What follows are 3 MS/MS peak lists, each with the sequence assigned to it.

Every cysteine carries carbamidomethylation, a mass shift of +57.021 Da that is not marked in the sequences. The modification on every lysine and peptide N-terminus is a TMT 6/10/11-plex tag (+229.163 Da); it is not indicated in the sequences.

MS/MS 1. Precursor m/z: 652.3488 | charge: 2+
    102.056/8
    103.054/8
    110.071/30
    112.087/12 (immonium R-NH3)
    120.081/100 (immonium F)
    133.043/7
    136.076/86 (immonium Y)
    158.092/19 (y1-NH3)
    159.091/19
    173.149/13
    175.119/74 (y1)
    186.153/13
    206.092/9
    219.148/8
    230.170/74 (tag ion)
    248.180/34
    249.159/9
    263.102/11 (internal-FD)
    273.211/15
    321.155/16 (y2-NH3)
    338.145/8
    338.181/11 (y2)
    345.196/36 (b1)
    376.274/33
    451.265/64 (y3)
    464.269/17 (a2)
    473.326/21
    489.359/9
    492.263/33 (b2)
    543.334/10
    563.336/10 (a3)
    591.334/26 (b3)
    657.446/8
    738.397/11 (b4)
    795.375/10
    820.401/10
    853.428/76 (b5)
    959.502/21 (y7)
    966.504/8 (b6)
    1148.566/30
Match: DFVFDLYR - confident
Monoisotopic mass: 1302.6811 Da | Neutral mass: 1302.683 Da

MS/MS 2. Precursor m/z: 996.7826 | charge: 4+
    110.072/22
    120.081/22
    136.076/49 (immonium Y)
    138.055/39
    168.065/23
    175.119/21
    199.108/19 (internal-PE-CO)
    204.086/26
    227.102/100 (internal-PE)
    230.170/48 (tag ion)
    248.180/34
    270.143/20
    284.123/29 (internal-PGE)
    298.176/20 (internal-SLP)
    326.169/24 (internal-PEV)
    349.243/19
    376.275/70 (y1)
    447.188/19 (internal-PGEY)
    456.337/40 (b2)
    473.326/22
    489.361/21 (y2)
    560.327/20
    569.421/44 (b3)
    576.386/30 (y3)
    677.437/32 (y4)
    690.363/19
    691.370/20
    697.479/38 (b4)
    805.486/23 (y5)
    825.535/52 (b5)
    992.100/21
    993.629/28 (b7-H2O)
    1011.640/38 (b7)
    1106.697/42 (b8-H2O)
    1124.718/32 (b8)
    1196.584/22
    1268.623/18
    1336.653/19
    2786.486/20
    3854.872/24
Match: LLLQQVSLPEVPGEYSMSVTGEGCVYLQTSLK - probable
Monoisotopic mass: 3983.1041 Da | Source protein: Alpha-2-macroglobulin (A2M, Q7SIH1) | Protein positions: 1335-1366 | Neutral mass: 3983.101 Da

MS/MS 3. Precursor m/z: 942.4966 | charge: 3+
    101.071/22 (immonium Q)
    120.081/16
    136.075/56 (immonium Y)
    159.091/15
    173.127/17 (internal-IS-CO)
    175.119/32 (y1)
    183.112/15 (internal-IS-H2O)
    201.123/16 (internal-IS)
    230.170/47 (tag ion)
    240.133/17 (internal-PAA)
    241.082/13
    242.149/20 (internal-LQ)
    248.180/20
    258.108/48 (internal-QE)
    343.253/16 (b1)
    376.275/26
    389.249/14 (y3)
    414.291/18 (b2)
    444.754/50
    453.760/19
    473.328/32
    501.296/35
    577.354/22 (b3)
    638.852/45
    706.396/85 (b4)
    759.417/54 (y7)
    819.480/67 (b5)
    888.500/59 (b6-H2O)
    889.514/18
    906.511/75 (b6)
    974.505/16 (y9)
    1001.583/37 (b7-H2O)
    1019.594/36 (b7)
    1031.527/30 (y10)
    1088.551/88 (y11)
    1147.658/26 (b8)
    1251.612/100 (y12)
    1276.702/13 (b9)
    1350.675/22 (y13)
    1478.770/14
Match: LAYEISLQEAGAVYGGNTPAAMLTR - confident
Monoisotopic mass: 2824.4632 Da | Neutral mass: 2824.468 Da

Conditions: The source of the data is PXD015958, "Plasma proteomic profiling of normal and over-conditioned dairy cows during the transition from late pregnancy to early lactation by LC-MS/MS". Organism of origin: Bos taurus. The study asks how the plasma proteome of dairy cows changes during the transition from late pregnancy to early lactation, and whether it differs between over-conditioned (high body condition score) and normal cows. Plasma from 5 cows per group at days -49, +7 and +21 relative to calving was measured by TMT 10plex quantitative proteomics, with a pooled internal standard in each plex. Recorded for this sample: strain: Holstein; material: blood plasma. Proteins were subjected to digestion with trypsin. The data come from Q Exactive Plus.